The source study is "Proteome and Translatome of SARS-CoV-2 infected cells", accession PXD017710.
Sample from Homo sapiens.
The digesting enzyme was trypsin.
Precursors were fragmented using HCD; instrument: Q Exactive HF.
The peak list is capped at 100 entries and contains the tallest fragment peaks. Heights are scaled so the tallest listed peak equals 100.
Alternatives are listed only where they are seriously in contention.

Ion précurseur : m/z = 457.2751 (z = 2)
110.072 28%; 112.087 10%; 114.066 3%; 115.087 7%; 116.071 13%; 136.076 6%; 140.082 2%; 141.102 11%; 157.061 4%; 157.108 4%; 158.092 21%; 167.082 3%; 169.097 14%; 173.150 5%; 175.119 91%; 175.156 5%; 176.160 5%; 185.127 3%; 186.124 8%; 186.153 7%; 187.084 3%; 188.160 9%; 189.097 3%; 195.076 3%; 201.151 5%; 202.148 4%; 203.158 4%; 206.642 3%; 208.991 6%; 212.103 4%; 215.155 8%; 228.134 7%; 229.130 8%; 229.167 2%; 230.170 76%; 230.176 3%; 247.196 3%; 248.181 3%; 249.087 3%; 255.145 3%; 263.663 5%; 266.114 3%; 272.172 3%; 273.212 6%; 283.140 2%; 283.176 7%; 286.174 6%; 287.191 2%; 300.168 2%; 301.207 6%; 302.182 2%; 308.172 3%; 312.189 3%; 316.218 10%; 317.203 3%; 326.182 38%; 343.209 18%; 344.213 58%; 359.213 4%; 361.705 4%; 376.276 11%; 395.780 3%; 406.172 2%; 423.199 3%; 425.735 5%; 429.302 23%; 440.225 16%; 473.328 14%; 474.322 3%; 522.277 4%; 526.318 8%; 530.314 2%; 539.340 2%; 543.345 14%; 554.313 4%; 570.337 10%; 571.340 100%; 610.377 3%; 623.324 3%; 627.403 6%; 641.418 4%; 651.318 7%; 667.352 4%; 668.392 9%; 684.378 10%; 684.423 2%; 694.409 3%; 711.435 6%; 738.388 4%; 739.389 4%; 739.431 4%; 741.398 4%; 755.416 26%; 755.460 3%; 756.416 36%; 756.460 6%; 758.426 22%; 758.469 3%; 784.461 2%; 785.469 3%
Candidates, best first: {"(tmt)-GGNLPAR": "60%", "something else": "40%"}
Precursor neutral mass: 912.536 Da
Matched peaks:
  175.12 y1
  343.21 y3
  570.34 y5
  287.19 b1
  344.21 b2
  571.34 b4
  668.39 b5
  739.43 b6
  157.11 y1-H2O
  158.09 y1-NH3
  229.13 y2-NH3
  326.18 y3-NH3
  554.31 b4-NH3
  316.22 a2
  543.35 a4
  711.44 a6
  112.09 immonium R-NH3
  230.17 whole tag